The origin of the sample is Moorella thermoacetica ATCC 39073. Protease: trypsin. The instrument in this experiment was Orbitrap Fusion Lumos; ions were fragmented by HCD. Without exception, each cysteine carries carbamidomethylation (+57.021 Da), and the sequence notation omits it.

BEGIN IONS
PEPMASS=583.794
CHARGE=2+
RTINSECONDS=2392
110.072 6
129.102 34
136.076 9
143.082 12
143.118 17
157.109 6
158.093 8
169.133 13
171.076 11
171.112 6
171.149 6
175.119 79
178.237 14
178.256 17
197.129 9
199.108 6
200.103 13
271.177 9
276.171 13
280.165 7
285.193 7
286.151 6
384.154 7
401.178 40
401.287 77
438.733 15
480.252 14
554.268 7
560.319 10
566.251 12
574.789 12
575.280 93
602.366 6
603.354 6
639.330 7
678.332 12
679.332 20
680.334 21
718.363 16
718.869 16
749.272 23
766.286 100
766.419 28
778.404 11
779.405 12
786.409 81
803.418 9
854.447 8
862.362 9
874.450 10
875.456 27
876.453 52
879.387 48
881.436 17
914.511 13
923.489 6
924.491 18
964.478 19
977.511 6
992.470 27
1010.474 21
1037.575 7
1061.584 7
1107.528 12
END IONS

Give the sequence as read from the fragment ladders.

Precursor m/z 583.794 at 2+ works out to 1165.573 Da neutral mass.

y ladder as read from the C-terminus, with water plus a proton (19.018) as the base:
y1 175.119: +156.101 = R
y3 401.287: +226.168 = a mass that would fit L/I + L/I
y5 603.354: +202.067 = maybe A + M, or D + S; order not shown
y6 766.419: +163.065 = Y
y7 881.436: +115.017 = D
y8 1010.474: +129.038 = E
Taking the last y ion from MH+ leaves 156.11 = R

b series, N-terminal residue first, counted from a proton (1.007):
b2 286.151: +285.144 = maybe E + R, or V + W; order not shown
b3 401.178: +115.027 = D
b(n) 879.387: +478.209 = an open gap
b(n) 992.470: +113.083 = L/I
Beyond the last b ion, up to the whole peptide (MH+, less water): 156.10 = R

b 879.387 plus y 401.287 differs from the neutral mass plus two protons by 113.09 = L/I

Result: REDY<gap 202.067>LLR, incomplete where a mass is shown. L stands for leucine or isoleucine, which have the same mass.

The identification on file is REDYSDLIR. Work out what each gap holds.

SD weighs 202.059, for the gap of 202.067.
The peptide's calculated mass is 1165.573 Da.

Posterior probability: 99%
Explained peaks:
136.08,immonium Y
157.11,y1-H2O
158.09,y1-NH3
175.12,y1
271.18,y2-NH3
286.15,b2
384.15,b3-NH3
401.18,b3
401.29,y3
574.79,p-H2O^2
575.28,p-NH3^2
603.35,y5
749.27,b6-NH3
766.42,y6
862.36,b7-NH3
879.39,b7
881.44,y7
964.48,a8
992.47,b8
1010.47,y8